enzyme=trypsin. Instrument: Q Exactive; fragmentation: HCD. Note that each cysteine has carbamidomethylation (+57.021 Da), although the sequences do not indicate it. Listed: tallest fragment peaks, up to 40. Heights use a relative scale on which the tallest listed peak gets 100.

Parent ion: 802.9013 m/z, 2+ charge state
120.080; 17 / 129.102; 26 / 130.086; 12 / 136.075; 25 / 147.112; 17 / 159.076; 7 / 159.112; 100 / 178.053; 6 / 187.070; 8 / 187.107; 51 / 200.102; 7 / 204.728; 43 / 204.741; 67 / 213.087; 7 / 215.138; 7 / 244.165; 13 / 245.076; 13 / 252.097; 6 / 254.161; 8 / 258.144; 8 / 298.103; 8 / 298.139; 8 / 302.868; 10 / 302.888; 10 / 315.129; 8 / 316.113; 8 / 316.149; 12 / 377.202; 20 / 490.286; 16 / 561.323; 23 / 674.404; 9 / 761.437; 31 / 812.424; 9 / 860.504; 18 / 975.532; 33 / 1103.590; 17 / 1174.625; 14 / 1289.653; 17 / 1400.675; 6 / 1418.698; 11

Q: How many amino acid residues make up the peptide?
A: 15 residues long.

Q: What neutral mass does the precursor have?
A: By the relation M = (m/z − 1.00728) × 2, M is 1603.788 Da.

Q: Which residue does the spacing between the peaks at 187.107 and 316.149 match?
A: Spacing 129.042 -> glutamate (E), residue mass 129.043.

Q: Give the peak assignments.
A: 147.112: y1, 377.202: y3, 490.286: y4, 561.323: y5, 674.404: y6, 761.437: y7, 860.504: y8, 975.532: y9, 1103.590: y10, 1174.625: y11, 1289.653: y12, 1418.698: y13, 187.107: b2, 316.149: b3, 129.102: y1-H2O, 130.086: y1-NH3, 258.144: y2-H2O, 1400.675: y13-H2O, 298.139: b3-H2O, 159.112: a2, 159.076: DA-CO internal, 187.070: DA internal, 200.102: AQ internal, 215.138: LT internal, 245.076: ED internal, 298.103: EDA-H2O internal, 315.129: DAQ internal, 316.113: EDA internal

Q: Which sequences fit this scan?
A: SVEDAQDVSLALTQ[Deamidated]K
ID confidence: very strong
Runners-up: nothing close

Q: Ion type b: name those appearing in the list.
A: b2 and b3.

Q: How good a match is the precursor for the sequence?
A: We calculate m/z 802.9043, so the error is -3.8 ppm.